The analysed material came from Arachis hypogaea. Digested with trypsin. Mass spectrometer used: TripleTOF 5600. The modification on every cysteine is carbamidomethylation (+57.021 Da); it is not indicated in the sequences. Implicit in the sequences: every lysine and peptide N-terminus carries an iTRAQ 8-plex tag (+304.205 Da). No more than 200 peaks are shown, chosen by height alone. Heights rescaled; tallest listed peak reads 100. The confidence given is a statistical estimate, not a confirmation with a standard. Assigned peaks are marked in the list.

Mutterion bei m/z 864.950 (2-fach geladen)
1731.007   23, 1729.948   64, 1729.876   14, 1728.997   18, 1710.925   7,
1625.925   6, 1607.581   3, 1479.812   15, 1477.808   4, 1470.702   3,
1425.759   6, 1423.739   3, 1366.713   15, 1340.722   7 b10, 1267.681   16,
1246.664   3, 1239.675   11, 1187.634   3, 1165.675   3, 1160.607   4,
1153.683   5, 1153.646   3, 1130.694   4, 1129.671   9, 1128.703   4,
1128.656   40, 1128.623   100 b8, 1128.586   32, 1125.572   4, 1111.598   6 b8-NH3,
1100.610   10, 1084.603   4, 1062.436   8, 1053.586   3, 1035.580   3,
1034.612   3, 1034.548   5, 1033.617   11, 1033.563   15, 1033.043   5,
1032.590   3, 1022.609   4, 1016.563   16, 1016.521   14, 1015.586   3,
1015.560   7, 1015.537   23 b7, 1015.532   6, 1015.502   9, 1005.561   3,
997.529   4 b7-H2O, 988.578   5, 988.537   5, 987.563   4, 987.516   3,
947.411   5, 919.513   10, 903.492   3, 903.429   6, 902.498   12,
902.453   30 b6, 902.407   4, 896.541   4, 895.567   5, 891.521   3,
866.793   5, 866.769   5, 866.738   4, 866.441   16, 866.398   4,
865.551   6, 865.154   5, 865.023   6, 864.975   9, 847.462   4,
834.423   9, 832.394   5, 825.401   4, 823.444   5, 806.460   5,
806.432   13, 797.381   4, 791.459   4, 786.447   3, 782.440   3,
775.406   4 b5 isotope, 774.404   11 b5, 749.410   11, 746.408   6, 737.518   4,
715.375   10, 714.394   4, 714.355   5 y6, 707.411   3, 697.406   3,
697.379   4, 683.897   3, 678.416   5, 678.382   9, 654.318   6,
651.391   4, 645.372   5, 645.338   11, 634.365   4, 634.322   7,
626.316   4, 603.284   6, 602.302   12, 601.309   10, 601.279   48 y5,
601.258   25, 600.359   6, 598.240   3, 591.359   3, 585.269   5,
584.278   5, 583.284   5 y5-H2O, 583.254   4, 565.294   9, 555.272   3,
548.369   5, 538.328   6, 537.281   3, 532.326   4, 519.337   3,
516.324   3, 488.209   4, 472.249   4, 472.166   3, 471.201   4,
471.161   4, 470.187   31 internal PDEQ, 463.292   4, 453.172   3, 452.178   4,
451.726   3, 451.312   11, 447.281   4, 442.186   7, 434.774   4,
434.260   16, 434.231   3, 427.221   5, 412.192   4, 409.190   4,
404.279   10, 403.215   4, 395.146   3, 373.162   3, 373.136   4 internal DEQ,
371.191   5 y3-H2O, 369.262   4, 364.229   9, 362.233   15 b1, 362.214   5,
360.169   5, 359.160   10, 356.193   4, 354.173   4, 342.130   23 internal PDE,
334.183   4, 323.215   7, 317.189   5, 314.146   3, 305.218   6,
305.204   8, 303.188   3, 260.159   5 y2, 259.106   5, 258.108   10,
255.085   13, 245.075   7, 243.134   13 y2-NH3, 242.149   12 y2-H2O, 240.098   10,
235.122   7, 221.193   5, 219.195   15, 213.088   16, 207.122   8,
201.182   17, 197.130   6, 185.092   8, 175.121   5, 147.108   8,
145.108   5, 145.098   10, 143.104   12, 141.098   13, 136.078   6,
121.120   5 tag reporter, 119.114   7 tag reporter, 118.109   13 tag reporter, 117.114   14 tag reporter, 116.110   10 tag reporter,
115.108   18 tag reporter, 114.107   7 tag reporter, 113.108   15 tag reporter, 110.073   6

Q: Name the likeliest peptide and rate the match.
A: GPGEEQLLPDEQI (99%)